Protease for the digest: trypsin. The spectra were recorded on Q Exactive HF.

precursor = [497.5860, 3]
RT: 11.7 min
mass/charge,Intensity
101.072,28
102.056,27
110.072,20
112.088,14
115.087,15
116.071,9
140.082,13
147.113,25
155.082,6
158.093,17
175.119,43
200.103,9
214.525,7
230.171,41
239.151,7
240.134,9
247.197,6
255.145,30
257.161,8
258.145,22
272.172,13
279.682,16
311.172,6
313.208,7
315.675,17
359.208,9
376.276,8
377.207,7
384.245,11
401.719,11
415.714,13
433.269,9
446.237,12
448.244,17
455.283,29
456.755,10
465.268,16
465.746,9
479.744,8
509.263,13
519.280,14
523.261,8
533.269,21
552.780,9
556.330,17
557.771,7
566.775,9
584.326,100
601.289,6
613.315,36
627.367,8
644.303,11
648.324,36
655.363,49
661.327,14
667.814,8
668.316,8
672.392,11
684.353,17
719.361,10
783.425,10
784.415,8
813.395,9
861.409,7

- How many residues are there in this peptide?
  The peptide has 11 residues.

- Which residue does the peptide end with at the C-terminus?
  Arginine, i.e. R.

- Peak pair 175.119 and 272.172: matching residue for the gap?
  The gap comes to 97.053. The residue that fits is proline (P), residue mass 97.053.

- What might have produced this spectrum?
  (tmt)-ERDAEQSSSPR
Confidence: 98%

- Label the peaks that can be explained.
  101.072 Q immonium
102.056 E immonium
112.088 R-NH3 immonium
158.093 y1-NH3
175.119 y1
230.171 intact tag
255.145 y2-NH3
272.172 y2
315.675 b3++
415.714 b5++
446.237 y4
479.744 b6++
523.261 b7++
533.269 y5
557.771 b8-H2O++
566.775 b8++
601.289 b9-H2O++
613.315 b3-NH3
644.303 y6-NH3
661.327 y6
684.353 b4-NH3
813.395 b5-NH3
861.409 y8

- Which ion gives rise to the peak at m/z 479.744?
  The peak at m/z 479.744 belongs to b6++, i.e. the first 6 residues (ERDAEQ), charge 2+.

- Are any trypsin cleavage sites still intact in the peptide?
  Yes: after R2 (1 in all).

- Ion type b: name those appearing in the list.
  b3, b5, b6, b7 and b8.